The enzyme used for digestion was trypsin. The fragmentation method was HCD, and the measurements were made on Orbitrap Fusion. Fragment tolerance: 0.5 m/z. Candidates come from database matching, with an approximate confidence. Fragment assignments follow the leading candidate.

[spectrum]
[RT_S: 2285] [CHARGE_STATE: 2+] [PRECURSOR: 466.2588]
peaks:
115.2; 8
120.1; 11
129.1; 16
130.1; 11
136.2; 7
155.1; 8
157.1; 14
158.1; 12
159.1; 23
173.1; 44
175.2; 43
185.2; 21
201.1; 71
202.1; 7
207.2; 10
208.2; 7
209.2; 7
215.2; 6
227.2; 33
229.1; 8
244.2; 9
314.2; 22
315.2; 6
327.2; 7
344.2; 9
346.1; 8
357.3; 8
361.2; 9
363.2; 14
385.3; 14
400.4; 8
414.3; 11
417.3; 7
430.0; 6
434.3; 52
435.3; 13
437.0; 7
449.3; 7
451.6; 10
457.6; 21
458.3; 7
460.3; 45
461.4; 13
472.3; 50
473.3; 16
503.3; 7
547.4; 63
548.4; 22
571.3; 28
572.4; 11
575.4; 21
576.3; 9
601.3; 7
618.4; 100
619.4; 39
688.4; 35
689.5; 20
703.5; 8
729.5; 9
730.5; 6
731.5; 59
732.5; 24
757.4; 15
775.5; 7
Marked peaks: 157.1 = y1-H2O, 159.1 = immonium W, 175.2 = y1, 227.2 = b2-NH3, 244.2 = b2, 344.2 = y2-NH3, 357.3 = b3, 361.2 = y2, 457.6 = prec-H2O^2, 460.3 = y3, 461.4 = y3 M+1, 472.3 = b4, 473.3 = b4 M+1, 571.3 = b5, 572.4 = b5 M+1, 575.4 = y4, 576.3 = y4 M+1, 688.4 = y5, 689.5 = y5 M+1, 729.5 = a6, 757.4 = b6
Proposed sequence: SRLDVWR
Estimated probability: 99%
Competing matches: none close
Calculated mass: 930.5035 Da
Precursor mass error: -0.5 ppm